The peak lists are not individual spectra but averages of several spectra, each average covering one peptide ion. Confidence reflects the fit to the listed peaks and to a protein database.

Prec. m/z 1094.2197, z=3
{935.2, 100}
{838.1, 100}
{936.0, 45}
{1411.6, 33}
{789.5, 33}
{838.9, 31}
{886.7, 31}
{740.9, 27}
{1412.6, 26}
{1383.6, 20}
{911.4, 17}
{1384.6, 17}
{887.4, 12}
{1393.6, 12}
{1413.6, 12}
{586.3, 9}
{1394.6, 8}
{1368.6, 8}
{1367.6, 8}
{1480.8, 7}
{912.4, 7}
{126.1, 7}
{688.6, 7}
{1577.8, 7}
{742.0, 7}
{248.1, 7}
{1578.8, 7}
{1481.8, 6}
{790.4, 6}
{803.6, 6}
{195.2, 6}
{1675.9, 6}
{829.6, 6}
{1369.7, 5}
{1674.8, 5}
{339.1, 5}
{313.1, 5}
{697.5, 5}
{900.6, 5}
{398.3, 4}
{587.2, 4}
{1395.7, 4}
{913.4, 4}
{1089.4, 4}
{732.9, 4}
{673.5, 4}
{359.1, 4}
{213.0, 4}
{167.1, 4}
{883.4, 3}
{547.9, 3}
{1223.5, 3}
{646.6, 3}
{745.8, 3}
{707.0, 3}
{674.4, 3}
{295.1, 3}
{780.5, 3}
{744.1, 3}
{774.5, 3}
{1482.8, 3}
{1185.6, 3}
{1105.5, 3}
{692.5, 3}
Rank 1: IQRPEASEPSQ[+0.9840]STPPPPPPQQQQTSPLQTK - 0.90
PTMs: deamidation on Q11
Molecular formula: C141H226N40O50
Monoisotopic mass: 3279.6371 Da
Matched intensity: 58%
Cleavages seen: 12 of 29
Order not fixed by the main ion series: I1-R3, E5-E8, P9-T13, P19-T24, P26-Q28, T29-K30
Peaks accounted for: y2 (248.1); y5 (586.3); y6 (673.5); y12 (1383.6); y12 2+ (692.5); y13 (1480.8); y13 2+ (740.9); y14 (1577.8); y14 2+ (789.5); y15 (1674.8); y15 2+ (838.1); y16 2+ (886.7); y17 2+ (935.2); y22 2+ (1185.6); y26 2+ (1393.6); b3 (398.3); b8 (911.4); y3-NH3 (359.1); a8 (883.4); y5 M+1 (587.2); b8 M+1 (912.4); y12 M+1 (1384.6); y13 M+1 (1481.8); y14 M+1 (1578.8)

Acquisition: Organism of origin: Zea mays. Which fragmentation method? HCD. MS2 resolution: low (0.5 m/z tolerance).